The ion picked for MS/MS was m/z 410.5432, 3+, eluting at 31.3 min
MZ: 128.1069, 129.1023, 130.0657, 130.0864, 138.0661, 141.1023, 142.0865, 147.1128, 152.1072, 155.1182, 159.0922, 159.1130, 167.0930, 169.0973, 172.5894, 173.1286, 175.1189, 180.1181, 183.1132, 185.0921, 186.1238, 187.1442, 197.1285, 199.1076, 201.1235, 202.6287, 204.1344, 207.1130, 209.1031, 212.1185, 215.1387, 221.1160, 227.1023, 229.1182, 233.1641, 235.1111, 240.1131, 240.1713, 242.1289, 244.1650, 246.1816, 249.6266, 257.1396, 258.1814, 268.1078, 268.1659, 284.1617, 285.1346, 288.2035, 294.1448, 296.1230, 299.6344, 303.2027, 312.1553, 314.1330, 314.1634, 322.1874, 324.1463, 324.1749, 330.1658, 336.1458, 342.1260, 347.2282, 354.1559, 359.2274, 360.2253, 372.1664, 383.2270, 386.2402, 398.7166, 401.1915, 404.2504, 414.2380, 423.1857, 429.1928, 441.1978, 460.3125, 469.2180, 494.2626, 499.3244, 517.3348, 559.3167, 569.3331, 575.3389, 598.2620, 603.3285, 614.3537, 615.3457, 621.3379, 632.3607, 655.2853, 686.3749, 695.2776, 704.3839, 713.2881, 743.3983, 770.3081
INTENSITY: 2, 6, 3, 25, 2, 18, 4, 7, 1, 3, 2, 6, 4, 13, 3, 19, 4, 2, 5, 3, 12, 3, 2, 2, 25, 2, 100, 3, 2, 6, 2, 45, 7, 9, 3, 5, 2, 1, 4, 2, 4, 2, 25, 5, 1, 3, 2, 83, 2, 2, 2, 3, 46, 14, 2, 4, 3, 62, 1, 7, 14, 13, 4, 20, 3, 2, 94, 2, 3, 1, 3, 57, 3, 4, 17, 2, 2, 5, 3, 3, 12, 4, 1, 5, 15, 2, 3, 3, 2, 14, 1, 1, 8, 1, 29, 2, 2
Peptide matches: unidentified
Measured neutral mass: 1228.608 Da

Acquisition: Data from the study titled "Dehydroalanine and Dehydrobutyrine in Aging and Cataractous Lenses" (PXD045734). Source species: Homo sapiens. Digestion was done with trypsin. Spectra were recorded on Q Exactive using HCD fragmentation.